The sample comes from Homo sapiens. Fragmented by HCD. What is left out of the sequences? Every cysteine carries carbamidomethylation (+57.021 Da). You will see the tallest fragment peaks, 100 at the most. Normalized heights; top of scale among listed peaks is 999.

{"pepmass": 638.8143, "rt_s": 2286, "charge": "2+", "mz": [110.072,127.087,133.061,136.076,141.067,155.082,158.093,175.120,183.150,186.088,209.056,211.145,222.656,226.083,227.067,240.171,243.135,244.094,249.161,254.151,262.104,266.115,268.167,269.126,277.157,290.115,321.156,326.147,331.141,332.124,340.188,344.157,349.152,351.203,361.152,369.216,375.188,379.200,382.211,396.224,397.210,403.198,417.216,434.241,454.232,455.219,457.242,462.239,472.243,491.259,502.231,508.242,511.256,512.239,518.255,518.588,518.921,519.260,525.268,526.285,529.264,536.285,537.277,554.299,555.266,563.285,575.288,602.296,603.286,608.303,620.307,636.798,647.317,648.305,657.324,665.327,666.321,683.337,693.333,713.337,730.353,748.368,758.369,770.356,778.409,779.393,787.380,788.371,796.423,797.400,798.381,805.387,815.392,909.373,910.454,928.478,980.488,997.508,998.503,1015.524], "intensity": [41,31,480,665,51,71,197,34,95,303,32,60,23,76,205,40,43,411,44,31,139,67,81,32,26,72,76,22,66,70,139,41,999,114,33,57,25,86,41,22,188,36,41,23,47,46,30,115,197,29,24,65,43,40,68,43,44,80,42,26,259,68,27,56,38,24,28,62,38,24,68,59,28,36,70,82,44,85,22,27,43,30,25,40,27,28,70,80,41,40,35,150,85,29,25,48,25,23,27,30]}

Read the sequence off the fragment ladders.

Taking the precursor at m/z 638.8143 with its charge of 2+, we get a neutral mass of 1275.614 Da.

Take water plus a proton (19.018) as the start and read the y series from the C-terminus:
y1 133.061: +114.043 = N
y2 262.104: +129.043 = E
y3 375.188: +113.084 = L/I
y4 472.243: +97.055 = P
y5 529.264: +57.021 = G
y6 657.324: +128.060 = Q
y7 758.369: +101.045 = T
y8 815.392: +57.023 = G
y9 928.478: +113.086 = L/I
From the last y ion to the whole peptide (MH+): 348.14 = a stretch that the mass alone does not identify

b series, read from the N-terminus, beginning at a proton (1.007):
b2 186.088: +185.081 = a gap (could be A + N, or G + Q, in either order)
b3 349.152: +163.064 = Y
b4 462.239: +113.087 = L/I
b5 519.260: +57.021 = G
b6 620.307: +101.047 = T
b7 748.368: +128.061 = Q
b8 805.387: +57.019 = G
b10 1015.524: +210.137 = a gap (could be L/I + P, in either order)
(MH+ - H2O) less the final b ion: 243.09 = a gap (could be D + Q, or E + N, or G + W, in either order)

That gives <gap 185.081>YLGTQGPLEN; these steps do not settle the rest. Leu and Ile weigh the same, so both are written L.

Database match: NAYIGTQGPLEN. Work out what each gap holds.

NA weighs 185.080, for the gap of 185.081.
The whole peptide comes to 1275.610 Da, against 1275.614 measured.

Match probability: 0.99
Labelled peaks: 133.061 [y1], 262.104 [y2], 375.188 [y3], 472.243 [y4], 529.264 [y5], 657.324 [y6], 758.369 [y7], 815.392 [y8], 928.478 [y9], 186.088 [b2], 349.152 [b3], 462.239 [b4], 519.260 [b5], 620.307 [b6], 748.368 [b7], 805.387 [b8], 1015.524 [b10], 244.094 [y2-H2O], 454.232 [y4-H2O], 455.219 [y4-NH3], 511.256 [y5-H2O], 512.239 [y5-NH3], 331.141 [b3-H2O], 332.124 [b3-NH3], 502.231 [b5-NH3], 602.296 [b6-H2O], 603.286 [b6-NH3], 730.353 [b7-H2O], 787.380 [b8-H2O], 997.508 [b10-H2O], 998.503 [b10-NH3], 158.093 [a2], 321.156 [a3], 434.241 [a4], 127.087 [int(GP-CO)], 155.082 [int(GP)], 183.150 [int(PL-CO)], 211.145 [int(PL)], 243.135 [int(LE)], 249.161 [int(YI-CO)], 268.167 [int(GPL)], 277.157 [int(YI)], 340.188 [int(PLE)], 344.157 [int(GTQG)], 396.224 [int(QGPL)], 397.210 [int(GPLE)], 136.076 [Imm-Y]